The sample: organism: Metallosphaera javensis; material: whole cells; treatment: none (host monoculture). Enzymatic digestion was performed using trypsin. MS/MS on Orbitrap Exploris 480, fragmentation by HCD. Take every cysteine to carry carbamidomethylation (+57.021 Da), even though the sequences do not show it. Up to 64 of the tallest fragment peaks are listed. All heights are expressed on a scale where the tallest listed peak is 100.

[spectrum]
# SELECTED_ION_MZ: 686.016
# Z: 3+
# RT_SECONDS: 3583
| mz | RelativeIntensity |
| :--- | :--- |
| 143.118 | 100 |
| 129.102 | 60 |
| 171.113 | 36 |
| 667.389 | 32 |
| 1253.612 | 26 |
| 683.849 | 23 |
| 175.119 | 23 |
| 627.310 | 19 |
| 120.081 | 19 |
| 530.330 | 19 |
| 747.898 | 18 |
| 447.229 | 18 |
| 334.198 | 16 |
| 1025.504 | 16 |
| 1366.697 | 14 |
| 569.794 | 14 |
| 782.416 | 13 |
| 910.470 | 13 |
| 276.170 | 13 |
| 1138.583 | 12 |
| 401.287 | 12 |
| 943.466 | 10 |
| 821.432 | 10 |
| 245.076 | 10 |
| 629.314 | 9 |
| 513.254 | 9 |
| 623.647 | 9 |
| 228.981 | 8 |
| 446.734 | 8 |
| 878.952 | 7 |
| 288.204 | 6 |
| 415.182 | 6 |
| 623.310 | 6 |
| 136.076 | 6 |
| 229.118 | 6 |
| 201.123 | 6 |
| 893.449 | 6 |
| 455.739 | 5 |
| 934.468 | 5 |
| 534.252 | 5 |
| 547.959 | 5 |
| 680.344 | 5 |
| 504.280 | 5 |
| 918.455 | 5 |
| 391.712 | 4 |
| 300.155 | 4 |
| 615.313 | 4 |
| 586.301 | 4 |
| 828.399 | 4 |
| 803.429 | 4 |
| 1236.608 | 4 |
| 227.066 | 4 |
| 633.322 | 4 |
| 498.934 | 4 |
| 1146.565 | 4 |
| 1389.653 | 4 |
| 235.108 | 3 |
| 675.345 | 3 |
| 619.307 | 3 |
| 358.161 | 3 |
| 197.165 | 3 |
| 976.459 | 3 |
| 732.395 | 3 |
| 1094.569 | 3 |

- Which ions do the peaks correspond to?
  120.081 imm. F | 143.118 a2 | 171.113 b2 | 175.119 y1 | 201.123 ID-CO internal | 227.066 ED-H2O internal | 229.118 ID internal | 245.076 ED internal | 276.170 FK internal | 288.204 y2 | 300.155 b3 | 334.198 y5²⁺ | 358.161 LED internal | 391.712 y6²⁺ | 401.287 y3 | 415.182 b4 | 446.734 y7-H2O²⁺ | 447.229 y7-NH3²⁺ | 455.739 y7²⁺ | 504.280 DFKI internal | 513.254 y8²⁺ | 530.330 y4 | 569.794 y9²⁺ | 586.301 y14³⁺ | 627.310 y10²⁺ | 629.314 y15³⁺ | 667.389 y5 | 675.345 y11-NH3²⁺ | 680.344 precursor-NH3³⁺ | 683.849 y11²⁺ | 747.898 y12²⁺ | 782.416 y6 | 803.429 b7 | 821.432 y13²⁺ | 878.952 y14²⁺ | 893.449 y7-NH3 | 910.470 y7 | 918.455 b8 | 934.468 y15-H2O²⁺ | 943.466 y15²⁺ | 1025.504 y8 | 1138.583 y9 | 1146.565 b10 | 1253.612 y10 | 1366.697 y11 | 1389.653 b12

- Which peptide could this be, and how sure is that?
  GLEDFKIDLDQDHELLR
Chance of being right: 0.99